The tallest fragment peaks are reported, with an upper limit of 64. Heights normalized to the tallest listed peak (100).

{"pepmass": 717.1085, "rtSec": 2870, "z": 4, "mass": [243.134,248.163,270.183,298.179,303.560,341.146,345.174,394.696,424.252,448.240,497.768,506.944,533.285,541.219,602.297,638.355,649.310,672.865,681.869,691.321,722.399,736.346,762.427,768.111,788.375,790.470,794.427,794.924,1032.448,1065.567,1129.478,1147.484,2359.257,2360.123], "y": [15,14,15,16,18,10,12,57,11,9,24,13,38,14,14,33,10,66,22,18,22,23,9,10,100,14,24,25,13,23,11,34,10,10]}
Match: RLGQHVVGM[Oxidation]APLSVGSLDDEPGGEAETK [very likely]
PTMs: oxidation on M9
Calculated monoisotopic mass: 2864.3974 Da
Backbone bonds with an ion: 13 of 27
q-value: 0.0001
Organism: Bos taurus
Order not shown by the fragments: R1-V7, P11-L12, V14-G15, S16-L17, D19-E20, G22-E24, A25-E26, T27-K28
Annotated peaks:
248.16 y2
298.18 int(PLS)
341.15 int(EPGG)
394.70 y8^2
424.25 b8^2
448.24 y4
497.77 b9^2
506.94 b15^3
533.29 b10^2
638.36 b12^2
672.87 b13-18^2
681.87 b13^2
691.32 y7
722.40 b14-18^2
788.38 y8
790.47 b7
794.43 b16-18^2
794.92 b16-17^2
1032.45 y10
1065.57 b10
1129.48 y11-18
1147.48 y11

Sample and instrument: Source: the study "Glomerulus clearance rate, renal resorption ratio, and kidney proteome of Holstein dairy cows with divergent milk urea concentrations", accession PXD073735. Sample: Bos taurus. Experimental condition: strain: German Holstein; material: kidney cortex and medulla; medium: total mixed ration, 15% crude protein. Proteins were digested with trypsin. MS/MS acquired on Q Exactive HF.